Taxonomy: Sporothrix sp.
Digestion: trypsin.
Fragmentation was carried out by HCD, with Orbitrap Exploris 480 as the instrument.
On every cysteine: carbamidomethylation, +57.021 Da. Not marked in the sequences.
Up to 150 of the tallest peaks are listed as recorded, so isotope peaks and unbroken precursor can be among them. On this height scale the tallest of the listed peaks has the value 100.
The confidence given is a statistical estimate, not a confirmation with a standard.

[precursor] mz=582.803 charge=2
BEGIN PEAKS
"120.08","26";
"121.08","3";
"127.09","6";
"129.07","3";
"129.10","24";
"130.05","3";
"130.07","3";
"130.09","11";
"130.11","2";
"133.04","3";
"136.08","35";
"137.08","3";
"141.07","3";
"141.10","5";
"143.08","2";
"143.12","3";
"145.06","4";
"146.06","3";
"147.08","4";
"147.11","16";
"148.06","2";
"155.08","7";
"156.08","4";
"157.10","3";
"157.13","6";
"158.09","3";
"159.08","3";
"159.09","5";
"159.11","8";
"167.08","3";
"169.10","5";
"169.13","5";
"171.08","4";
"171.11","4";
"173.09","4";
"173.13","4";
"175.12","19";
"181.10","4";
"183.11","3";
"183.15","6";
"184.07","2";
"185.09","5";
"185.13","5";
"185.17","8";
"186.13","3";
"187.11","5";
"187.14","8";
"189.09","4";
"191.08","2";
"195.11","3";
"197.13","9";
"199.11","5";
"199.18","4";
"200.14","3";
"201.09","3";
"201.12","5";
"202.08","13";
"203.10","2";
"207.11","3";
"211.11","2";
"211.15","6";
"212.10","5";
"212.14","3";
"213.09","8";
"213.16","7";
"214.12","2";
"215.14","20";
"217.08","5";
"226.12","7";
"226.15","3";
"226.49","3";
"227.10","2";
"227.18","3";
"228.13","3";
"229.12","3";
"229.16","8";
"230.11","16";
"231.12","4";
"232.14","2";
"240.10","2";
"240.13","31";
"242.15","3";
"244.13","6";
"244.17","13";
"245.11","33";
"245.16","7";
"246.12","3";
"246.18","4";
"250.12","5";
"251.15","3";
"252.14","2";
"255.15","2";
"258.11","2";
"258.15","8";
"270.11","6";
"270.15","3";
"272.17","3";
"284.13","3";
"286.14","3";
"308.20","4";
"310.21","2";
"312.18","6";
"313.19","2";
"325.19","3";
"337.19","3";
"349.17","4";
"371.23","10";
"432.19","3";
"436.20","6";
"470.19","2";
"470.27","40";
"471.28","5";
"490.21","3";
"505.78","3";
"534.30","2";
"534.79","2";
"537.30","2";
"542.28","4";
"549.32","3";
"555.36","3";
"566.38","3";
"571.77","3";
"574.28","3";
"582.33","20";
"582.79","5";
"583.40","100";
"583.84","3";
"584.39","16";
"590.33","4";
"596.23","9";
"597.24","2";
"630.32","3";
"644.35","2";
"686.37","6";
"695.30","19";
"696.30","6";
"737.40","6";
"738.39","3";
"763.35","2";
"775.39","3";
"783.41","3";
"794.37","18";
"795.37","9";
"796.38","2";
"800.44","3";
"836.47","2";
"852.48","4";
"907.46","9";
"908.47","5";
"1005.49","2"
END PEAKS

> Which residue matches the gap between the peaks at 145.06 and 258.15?
Subtraction gives 113.09, which matches the residue mass of leucine or isoleucine (L/I) (113.08).

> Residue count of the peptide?
Length: 10 residues.

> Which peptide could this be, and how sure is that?
(carb)-TLLVVCSSDK
Confidence: fairly high
Also possible: -

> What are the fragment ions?
y2-NH3: 245.11
b2-H2O: 240.13
y1-H2O: 129.10
y6: 695.30
y7: 794.37
y1: 147.11
y1-NH3: 130.09
b3: 371.23
y5: 596.23
y8: 907.46
y7 isotope: 795.37
b2: 258.15
y2-H2O: 244.13
y4: 436.20
y6 isotope: 696.30
y3: 349.17
b1: 145.06
y2-NH3 isotope: 246.12
imm(C(cam)): 133.04
y5 isotope: 597.24
y7 2nd isotope: 796.38

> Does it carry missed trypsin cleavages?
No, none.

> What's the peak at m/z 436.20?
mz=436.20; ion=y4; description=the last 4 residues (SSDK), charge 1+